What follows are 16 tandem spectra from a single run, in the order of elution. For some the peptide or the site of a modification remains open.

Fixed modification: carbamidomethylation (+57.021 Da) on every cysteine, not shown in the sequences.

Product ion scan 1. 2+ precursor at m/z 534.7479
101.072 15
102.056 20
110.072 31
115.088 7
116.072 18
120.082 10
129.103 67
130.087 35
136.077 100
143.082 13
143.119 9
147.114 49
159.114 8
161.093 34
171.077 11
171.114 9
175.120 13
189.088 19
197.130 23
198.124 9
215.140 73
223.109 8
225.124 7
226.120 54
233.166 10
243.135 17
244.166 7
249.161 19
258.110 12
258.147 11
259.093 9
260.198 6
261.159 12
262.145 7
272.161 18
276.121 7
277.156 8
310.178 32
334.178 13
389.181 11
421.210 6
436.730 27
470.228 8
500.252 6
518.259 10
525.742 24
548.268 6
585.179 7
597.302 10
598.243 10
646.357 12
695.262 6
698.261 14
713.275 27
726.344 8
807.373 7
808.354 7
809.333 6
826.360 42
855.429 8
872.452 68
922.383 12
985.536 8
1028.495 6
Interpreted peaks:
102.056  a1
129.103  y1-H2O
130.087  y1-NH3
147.114  y1
215.140  a2
225.124  b2-H2O
243.135  b2
470.228  y8²⁺
525.742  parent-H2O²⁺
695.262  y6-H2O
713.275  y6
808.354  y7-H2O
809.333  y7-NH3
826.360  y7
922.383  b8
Ranked matches:
* ELLDEANDK with a sodium ion in place of a proton (+21.982 Da); the site is not settled (prob. 0.90)
Observed mass: 1067.481 Da

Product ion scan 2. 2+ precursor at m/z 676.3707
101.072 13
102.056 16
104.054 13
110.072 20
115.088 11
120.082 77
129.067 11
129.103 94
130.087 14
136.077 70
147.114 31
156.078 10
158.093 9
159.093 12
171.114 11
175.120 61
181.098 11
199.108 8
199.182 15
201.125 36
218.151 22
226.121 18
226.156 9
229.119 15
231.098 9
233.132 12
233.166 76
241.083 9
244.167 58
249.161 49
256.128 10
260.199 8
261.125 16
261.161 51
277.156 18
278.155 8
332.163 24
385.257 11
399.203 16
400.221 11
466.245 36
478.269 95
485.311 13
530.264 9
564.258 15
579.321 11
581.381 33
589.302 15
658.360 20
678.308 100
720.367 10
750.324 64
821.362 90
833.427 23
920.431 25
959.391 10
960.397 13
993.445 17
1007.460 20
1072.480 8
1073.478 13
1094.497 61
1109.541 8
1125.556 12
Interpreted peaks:
101.072  imm. Q
102.056  imm. E
104.054  imm. M
129.103  y1-H2O
130.087  y1-NH3
136.077  imm. Y
147.114  y1
260.199  y2
485.311  y4
1109.541  y9
Ranked matches:
* KLEMYSNPQLK with an M+1 precursor (prob. 0.35)
* another sequence or form (prob. 0.65)
Observed mass: 1350.727 Da (M+1 peak)

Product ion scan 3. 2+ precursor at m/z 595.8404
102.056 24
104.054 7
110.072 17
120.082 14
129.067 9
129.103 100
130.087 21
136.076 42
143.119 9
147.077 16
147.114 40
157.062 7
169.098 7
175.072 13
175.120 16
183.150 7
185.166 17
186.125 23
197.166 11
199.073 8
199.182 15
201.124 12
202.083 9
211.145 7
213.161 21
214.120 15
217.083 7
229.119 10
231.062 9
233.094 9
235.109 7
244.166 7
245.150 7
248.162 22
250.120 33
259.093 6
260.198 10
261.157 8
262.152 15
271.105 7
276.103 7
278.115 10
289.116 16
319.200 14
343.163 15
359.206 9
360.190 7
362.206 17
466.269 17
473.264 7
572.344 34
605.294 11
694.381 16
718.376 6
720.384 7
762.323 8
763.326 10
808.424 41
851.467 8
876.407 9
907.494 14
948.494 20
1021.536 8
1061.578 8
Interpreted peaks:
102.056  imm. E
129.103  y1-H2O
130.087  y1-NH3
147.114  y1
260.198  y2
720.384  y6
948.494  y8
1061.578  y9
Ranked matches:
* KIDLTTEEIK with an M+1 precursor (prob. 0.90)
Chemical formula: C52H92N12O19
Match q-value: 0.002
Observed mass: 1189.666 Da (M+1 peak)

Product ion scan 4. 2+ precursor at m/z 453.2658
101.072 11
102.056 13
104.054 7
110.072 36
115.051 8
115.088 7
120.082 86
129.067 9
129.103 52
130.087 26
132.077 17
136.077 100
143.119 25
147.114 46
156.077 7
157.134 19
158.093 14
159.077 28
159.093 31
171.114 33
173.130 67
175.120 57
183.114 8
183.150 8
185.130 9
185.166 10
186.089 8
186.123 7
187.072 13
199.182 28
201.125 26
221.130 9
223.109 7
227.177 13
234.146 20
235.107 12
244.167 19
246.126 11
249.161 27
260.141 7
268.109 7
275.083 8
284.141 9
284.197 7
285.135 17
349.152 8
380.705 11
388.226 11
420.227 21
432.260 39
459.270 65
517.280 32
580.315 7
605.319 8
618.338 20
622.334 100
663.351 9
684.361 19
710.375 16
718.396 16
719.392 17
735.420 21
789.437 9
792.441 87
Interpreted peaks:
136.077  imm. Y
143.119  a2
158.093  y1-NH3
171.114  b2
175.120  y1
284.197  b3
349.152  int. YAN
459.270  y4
622.334  y5
718.396  y6-NH3
735.420  y6
792.441  y7
Ranked matches:
* LGLYANVR (prob. 0.99)
Chemical formula: C41H68N12O11
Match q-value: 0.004
Observed mass: 904.517 Da

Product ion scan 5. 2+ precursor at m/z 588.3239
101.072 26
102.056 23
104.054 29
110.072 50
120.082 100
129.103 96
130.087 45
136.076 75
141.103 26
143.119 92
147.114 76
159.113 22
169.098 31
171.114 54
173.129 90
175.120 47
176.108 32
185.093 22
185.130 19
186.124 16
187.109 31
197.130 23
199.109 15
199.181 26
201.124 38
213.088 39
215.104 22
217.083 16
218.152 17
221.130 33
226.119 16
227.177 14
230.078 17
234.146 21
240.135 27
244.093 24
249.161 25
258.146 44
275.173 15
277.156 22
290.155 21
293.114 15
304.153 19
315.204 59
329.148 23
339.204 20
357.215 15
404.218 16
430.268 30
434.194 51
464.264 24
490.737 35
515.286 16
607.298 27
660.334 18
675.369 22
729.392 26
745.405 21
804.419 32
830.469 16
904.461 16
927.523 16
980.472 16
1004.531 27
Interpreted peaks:
101.072  imm. Q
102.056  imm. E
129.103  y1-H2O
130.087  y1-NH3
143.119  a2
147.114  y1
171.114  b2
240.135  b3-H2O
258.146  b3
275.173  y2
404.218  y3
675.369  y6
804.419  y7
1004.531  y9
Ranked matches:
* AVSIESAIEQK with an M+1 precursor (prob. 0.99)
Chemical formula: C50H87N13O19
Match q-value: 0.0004
Observed mass: 1174.633 Da (M+1 peak)

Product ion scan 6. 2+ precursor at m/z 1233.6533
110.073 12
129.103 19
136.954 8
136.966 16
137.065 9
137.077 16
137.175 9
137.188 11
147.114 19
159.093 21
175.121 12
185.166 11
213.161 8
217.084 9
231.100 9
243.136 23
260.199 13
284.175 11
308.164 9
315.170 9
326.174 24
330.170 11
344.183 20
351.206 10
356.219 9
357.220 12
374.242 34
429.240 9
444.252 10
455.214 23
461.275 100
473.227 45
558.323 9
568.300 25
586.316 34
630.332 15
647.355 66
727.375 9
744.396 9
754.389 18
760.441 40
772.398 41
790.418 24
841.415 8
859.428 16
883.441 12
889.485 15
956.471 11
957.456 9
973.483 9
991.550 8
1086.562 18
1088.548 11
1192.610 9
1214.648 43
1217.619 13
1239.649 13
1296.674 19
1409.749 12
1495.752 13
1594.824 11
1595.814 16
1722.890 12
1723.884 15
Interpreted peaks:
110.073  imm. H
129.103  y1-H2O
147.114  y1
185.166  a2
213.161  b2
284.175  y2
429.240  b4
754.389  y6-H2O
772.398  y6
883.441  y7-NH3
1239.649  y10
1296.674  y11
1409.749  y12
1594.824  y14
1595.814  y14+i
1722.890  y16
1723.884  y16+i
Ranked matches:
* IVSELAEGAGQLGPLEQPYDIHK with an M+2 precursor (prob. 0.90)
Chemical formula: C110H174N28O36
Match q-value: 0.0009
Observed mass: 2465.292 Da (M+2 peak)

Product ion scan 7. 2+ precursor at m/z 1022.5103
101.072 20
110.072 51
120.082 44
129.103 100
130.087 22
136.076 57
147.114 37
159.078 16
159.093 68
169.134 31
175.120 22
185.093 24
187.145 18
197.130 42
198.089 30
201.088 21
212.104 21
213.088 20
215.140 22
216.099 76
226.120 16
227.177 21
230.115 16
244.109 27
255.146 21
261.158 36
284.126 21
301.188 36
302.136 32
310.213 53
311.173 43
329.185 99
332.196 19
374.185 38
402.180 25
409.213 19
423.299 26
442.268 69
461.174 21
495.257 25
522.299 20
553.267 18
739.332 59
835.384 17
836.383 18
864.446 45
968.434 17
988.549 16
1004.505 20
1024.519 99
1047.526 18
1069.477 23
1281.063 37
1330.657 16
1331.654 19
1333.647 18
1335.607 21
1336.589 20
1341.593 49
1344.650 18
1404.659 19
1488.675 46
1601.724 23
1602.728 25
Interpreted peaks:
101.072  imm. Q
120.082  imm. F
129.103  y1-H2O
130.087  y1-NH3
136.076  imm. Y
147.114  y1
198.089  b2-H2O
212.104  int. GTA-H2O
216.099  b2
230.115  int. GTA
261.158  y2
284.126  int. TAE-H2O
301.188  a3
302.136  int. TAE
311.173  b3-H2O
329.185  b3
332.196  y3
442.268  b4
495.257  y4
739.332  y6
968.434  y9
1069.477  y10
1341.593  y13
1488.675  y14
1601.724  y15
1602.728  y15+i
Ranked matches:
* NTLLLFGSQTGTAEDYANK with an M+1 precursor (prob. 0.99)
Chemical formula: C89H139N23O32
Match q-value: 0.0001
Observed mass: 2043.006 Da (M+1 peak)

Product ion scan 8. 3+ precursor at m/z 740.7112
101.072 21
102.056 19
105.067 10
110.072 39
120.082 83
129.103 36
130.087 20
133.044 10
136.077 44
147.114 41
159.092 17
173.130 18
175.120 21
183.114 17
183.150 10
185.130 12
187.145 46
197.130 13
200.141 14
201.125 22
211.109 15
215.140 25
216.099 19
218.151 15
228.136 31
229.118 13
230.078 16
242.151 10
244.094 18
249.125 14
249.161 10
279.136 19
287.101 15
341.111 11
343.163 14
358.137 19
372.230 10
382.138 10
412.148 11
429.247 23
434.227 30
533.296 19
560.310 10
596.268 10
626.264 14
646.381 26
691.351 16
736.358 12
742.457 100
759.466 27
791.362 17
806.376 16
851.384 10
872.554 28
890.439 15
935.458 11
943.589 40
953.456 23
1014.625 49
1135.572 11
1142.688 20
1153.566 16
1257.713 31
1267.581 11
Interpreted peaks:
101.072  imm. Q
102.056  imm. E
110.072  imm. H
120.082  imm. F
129.103  y1-H2O
130.087  y1-NH3
147.114  y1
187.145  a2
197.130  b2-H2O
215.140  b2
560.310  y5
691.351  y6
806.376  y7
935.458  b9-H2O
953.456  b9
1135.572  b11-H2O
1153.566  b11
Ranked matches:
* LTSLAHENSISLFDMGQVEK with an M+1 precursor (prob. 0.90)
Chemical formula: C96H155N25O33S
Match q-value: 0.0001
Observed mass: 2219.112 Da (M+1 peak)

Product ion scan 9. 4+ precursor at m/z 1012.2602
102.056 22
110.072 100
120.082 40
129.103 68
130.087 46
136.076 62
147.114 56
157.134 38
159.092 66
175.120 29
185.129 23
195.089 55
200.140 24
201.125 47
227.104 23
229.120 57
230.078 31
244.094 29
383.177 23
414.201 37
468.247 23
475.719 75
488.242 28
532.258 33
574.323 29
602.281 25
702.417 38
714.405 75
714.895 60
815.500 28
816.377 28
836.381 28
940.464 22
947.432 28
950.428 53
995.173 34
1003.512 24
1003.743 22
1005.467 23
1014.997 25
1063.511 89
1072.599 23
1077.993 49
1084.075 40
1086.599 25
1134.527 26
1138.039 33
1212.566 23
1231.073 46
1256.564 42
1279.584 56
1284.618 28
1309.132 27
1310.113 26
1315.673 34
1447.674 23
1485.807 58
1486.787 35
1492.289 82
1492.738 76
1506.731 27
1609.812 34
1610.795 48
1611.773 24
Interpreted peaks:
102.056  imm. E
110.072  imm. H
129.103  y1-H2O
130.087  y1-NH3
136.076  imm. Y
147.114  y1
159.092  imm. W
195.089  b2
201.125  int. EV-CO
227.104  int. PE
229.120  int. EV
244.094  int. NE
383.177  b7²⁺
414.201  int. GLNE
475.719  b9²⁺
488.242  b5
532.258  b10²⁺
574.323  y5
602.281  b6
702.417  y6
714.895  y12²⁺
815.500  y7
836.381  b8
950.428  b9
1063.511  b10
1072.599  y9
1084.075  y19²⁺
1138.039  b21²⁺
1231.073  b22²⁺
1309.132  b24²⁺
1315.673  y11
1485.807  y13
Ranked matches:
* GHGHVNYANIPSVMYTHPEVAWVGLNEEQLKEQGIK with an M+1 precursor (prob. 0.98)
Chemical formula: C181H274N50O54S
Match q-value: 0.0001
Observed mass: 4045.012 Da (M+1 peak)

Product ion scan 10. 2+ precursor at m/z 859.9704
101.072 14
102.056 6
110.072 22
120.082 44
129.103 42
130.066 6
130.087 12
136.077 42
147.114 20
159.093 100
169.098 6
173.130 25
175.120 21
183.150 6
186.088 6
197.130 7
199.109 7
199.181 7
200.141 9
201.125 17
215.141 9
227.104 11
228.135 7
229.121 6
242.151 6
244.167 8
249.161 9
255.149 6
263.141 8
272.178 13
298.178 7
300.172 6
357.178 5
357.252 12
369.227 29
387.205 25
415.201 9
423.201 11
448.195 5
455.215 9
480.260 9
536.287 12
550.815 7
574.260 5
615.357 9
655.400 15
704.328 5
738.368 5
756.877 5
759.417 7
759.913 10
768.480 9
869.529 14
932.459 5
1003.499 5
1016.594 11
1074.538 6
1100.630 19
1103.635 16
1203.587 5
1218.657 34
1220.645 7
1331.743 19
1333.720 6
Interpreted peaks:
120.082  imm. F
159.093  imm. W
173.130  a2
175.120  y1
197.130  int. TL-H2O
201.125  b2
215.141  int. TL
229.121  int. LD
255.149  y2-NH3
272.178  y2
300.172  int. LW
369.227  y3
387.205  b3
415.201  int. WLD
655.400  y6
759.417  y13²⁺
759.913  y13²⁺+i
768.480  y7
869.529  y8
932.459  b8-H2O
1016.594  y9
1103.635  y10
1218.657  y11
1331.743  y12
Ranked matches:
* SLWLDSFTLGTKPPR with an M+1 precursor (prob. 0.99)
Chemical formula: C80H124N20O22
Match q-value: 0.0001
Observed mass: 1717.926 Da (M+1 peak)

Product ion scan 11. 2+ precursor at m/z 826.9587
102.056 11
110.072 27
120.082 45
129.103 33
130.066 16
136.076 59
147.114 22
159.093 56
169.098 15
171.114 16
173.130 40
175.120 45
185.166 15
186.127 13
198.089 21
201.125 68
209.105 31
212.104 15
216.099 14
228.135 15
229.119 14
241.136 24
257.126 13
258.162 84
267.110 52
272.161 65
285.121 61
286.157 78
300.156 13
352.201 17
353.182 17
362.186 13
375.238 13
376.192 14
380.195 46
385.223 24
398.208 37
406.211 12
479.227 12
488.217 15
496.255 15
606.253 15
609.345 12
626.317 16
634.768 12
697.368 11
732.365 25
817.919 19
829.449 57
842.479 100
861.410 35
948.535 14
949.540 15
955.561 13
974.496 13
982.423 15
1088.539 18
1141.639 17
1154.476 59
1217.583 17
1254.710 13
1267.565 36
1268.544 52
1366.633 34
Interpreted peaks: none made
Ranked matches: unidentified
Observed mass: 1651.903 Da

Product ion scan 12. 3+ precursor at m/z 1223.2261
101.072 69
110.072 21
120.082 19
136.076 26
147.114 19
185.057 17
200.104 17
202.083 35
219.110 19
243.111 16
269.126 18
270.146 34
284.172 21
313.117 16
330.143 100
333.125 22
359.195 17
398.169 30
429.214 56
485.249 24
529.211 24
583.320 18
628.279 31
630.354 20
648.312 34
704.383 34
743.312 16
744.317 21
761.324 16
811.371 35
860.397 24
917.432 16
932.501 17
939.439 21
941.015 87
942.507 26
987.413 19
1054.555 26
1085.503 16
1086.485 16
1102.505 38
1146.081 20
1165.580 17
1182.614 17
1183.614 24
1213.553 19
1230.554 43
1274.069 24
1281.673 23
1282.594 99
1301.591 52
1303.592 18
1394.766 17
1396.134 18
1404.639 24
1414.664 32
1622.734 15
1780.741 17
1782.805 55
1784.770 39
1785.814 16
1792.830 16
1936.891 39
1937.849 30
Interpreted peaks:
101.072  imm. Q
110.072  imm. H
136.076  imm. Y
147.114  y1
185.057  b2-NH3
200.104  int. AGA
202.083  b2
243.111  int. NQ
269.126  int. PGN
284.172  y2
313.117  b3-NH3
330.143  b3
333.125  int. CTA
398.169  int. PGNE
429.214  b4
485.249  y4
529.211  int. PGNEM
628.279  int. PGNEMV
648.312  y5
743.312  b7-H2O
744.317  b7-H2O+i
761.324  b7
811.371  y6
860.397  b8
917.432  b9
939.439  y7
987.413  b10-NH3
1085.503  b11-H2O
1086.485  b11-NH3
1102.505  y8
1230.554  y10
1274.069  y23-NH3²⁺
1282.594  y23²⁺
1301.591  y11
1414.664  y12
1792.830  y15
1936.891  y17
Ranked matches:
* SNQVCTAVGSVPGNEMVSGTNYLAGAYQYYNSHK with an M+1 precursor (prob. 0.55)
* SNQVCTAVGSVPGN[Deamidated]EMVSGTNYLAGAYQYYNSHK (prob. 0.40)
Observed mass: 3666.656 Da (M+1 peak)

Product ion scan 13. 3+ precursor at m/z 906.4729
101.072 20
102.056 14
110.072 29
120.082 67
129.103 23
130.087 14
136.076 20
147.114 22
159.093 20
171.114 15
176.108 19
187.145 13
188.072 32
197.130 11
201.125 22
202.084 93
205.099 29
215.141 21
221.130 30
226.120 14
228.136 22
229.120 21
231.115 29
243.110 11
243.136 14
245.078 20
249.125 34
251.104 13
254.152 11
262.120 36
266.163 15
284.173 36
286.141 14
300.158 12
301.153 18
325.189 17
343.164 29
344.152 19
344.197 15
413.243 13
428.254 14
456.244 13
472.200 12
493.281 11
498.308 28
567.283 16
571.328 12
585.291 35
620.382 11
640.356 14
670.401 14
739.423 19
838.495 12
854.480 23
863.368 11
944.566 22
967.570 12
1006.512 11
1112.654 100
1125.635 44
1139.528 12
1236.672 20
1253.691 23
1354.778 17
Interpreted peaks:
101.072  imm. Q
102.056  imm. E
110.072  imm. H
120.082  imm. F
129.103  y1-H2O
130.087  y1-NH3
147.114  y1
221.130  a2
231.115  b2-H2O
249.125  b2
266.163  y2-H2O
284.173  y2
344.197  b3-H2O
498.308  y4
854.480  y7
967.570  y8
1125.635  y10
1236.672  y11-NH3
1253.691  y11
Ranked matches:
* FTITNQSVDLDEVQGTIEQVTIHK with an M+2 precursor (prob. 0.90)
Chemical formula: C118H191N31O42
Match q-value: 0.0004
Observed mass: 2716.397 Da (M+2 peak)

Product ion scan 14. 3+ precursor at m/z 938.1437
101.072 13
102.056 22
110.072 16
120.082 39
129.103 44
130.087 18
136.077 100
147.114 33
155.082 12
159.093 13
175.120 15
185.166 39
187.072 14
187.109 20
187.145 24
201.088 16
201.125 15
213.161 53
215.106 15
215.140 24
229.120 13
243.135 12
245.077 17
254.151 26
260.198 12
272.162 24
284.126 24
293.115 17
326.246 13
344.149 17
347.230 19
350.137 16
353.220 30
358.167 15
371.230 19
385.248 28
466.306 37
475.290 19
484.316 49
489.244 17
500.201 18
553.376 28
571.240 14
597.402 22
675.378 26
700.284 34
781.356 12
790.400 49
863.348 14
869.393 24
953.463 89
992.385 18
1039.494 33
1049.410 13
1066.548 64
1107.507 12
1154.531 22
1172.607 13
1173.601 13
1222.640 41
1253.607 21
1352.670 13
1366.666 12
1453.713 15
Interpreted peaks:
101.072  imm. Q
102.056  imm. E
129.103  y1-H2O
130.087  y1-NH3
136.077  imm. Y
147.114  y1
155.082  int. PG
185.166  a2
187.072  int. GE
201.088  int. EA
201.125  int. IS
213.161  b2
254.151  int. ISA-H2O
260.198  y2
272.162  int. ISA
284.126  int. PGE
293.115  int. EY
326.246  b3
347.230  y3
350.137  int. YEG
371.230  int. VISA
385.248  int. ISAL
466.306  b5-H2O
475.290  y4
484.316  b5
500.201  int. PGESE
571.240  int. PGESEA
597.402  b6
675.378  y6
790.400  y7
953.463  y8
1066.548  y9
1107.507  y20²⁺
1222.640  y11
Ranked matches:
* LVISALPGESEAEYEGVLYDAEQSLK with an M+2 precursor (prob. 0.99)
Chemical formula: C125H196N28O45
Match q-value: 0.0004
Observed mass: 2811.409 Da (M+2 peak)

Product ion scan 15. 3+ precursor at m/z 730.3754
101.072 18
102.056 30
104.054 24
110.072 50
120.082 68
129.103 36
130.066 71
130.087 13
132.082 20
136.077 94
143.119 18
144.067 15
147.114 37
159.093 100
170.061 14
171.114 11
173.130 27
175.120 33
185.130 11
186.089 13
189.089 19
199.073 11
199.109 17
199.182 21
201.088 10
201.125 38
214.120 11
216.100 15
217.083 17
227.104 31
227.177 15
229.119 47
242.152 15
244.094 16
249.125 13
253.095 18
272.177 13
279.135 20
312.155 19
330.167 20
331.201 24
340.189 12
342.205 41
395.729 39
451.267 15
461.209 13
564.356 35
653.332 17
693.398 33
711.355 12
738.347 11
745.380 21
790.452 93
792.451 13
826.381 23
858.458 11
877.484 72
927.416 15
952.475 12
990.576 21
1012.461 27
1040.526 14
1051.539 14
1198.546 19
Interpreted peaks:
102.056  imm. E
104.054  imm. M
110.072  imm. H
136.077  imm. Y
159.093  imm. W
173.130  int. LS-CO
175.120  y1
189.089  a2
199.073  b2-H2O
199.109  int. PE-CO
201.125  int. LS
217.083  b2
227.104  int. PE
253.095  int. HD
312.155  b3-H2O
330.167  b3
340.189  int. PEL
395.729  y6²⁺
451.267  y3
461.209  b4
564.356  y4
693.398  y5
711.355  b6
790.452  y6
826.381  b7
877.484  y7
990.576  y8
1012.461  b8
1198.546  b9
Ranked matches:
* DTIMIHDWWLSPELYLR with an M+1 precursor (prob. 0.99)
Chemical formula: C103H150N24O27S
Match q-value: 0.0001
Observed mass: 2188.104 Da (M+1 peak)

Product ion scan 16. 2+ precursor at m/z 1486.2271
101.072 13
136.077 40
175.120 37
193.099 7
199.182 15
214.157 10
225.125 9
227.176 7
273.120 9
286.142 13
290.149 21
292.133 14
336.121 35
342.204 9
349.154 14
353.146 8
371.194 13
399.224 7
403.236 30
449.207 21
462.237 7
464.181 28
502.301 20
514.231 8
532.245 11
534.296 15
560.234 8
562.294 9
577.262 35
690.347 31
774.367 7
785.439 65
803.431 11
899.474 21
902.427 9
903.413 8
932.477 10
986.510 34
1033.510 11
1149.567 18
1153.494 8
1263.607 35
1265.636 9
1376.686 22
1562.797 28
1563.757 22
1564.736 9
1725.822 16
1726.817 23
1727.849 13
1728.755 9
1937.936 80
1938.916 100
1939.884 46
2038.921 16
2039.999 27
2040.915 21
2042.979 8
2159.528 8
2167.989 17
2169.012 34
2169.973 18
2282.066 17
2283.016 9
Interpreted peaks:
101.072  imm. Q
136.077  imm. Y
175.120  y1
199.182  a2
227.176  b2
273.120  y2-NH3
286.142  int. IDG
290.149  y2
292.133  int. YQ
336.121  int. DGY
342.204  b3
349.154  int. GYQ
371.194  int. QIE
399.224  b4
403.236  y3
449.207  int. IDGY
462.237  int. GYQI
464.181  int. DGYQ
502.301  y4
534.296  a5
562.294  b5
690.347  b6
785.439  y6
803.431  b7
899.474  y7
932.477  b8
986.510  y8
1033.510  b9
1149.567  y9
1263.607  y10
1376.686  y11
1562.797  y12
1725.822  y13
1726.817  y13+i
1937.936  y15
2167.989  y17
2169.012  b18-NH3
2283.016  b19
Ranked matches:
* IIDGYQIETPDYWLNYSNPWVIDR with an M+1 precursor (prob. 0.99)
Chemical formula: C139H196N32O41
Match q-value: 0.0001
Observed mass: 2970.440 Da (M+1 peak)

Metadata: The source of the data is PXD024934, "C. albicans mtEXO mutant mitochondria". Species sampled: Candida albicans. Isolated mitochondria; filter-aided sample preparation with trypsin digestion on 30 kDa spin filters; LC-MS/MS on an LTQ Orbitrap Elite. Recorded for this sample: material: isolated mitochondria; extract: FASP trypsin digest. The proteins were cleaved with trypsin. Instrument used: LTQ Orbitrap Elite. Fragmentation used: HCD.